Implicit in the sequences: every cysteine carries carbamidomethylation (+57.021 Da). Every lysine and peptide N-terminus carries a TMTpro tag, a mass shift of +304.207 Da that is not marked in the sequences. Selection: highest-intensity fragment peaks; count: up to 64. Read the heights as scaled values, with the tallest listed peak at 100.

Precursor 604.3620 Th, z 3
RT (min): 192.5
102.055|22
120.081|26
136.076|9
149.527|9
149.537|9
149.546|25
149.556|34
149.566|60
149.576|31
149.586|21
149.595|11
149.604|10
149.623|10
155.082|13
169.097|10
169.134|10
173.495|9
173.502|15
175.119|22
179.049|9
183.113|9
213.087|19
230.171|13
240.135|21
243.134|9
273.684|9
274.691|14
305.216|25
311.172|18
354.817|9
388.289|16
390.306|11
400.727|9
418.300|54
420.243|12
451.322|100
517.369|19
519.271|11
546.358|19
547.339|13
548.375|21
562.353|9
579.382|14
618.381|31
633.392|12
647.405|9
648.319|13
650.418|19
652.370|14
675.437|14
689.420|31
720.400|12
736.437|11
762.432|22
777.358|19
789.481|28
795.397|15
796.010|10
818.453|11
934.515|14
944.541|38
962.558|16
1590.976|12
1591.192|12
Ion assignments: [(451.322, "y1 +K"), (548.375, "y2 +P"), (274.691, "y2²⁺"), (736.437, "y4 +MG"), (418.300, "b1 +L"), (546.358, "b2 +Q"), (633.392, "b3 +S"), (762.432, "b4 +E"), (962.558, "b6 +LS"), (944.541, "b6-H2O"), (390.306, "a1"), (102.055, "imm E"), (305.216, "tag ion")]
Call: LQSELSLMGPK
Conf.: 0.90
Competing matches: -
Modified residues: only the fixed ones | Molecular formula: C68[13C]14H141N15[15N]4O23S | Explained intensity: 31% | Protein: Pericentrin (Pcnt, P48725) | Position in protein: 1474-1484 | Neutral mass: 1810.064 Da

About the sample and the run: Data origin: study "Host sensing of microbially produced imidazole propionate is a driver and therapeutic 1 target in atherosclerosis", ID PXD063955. The sample is from Mus musculus. Digested with trypsin. Instrument: Orbitrap Fusion (fragmentation by HCD).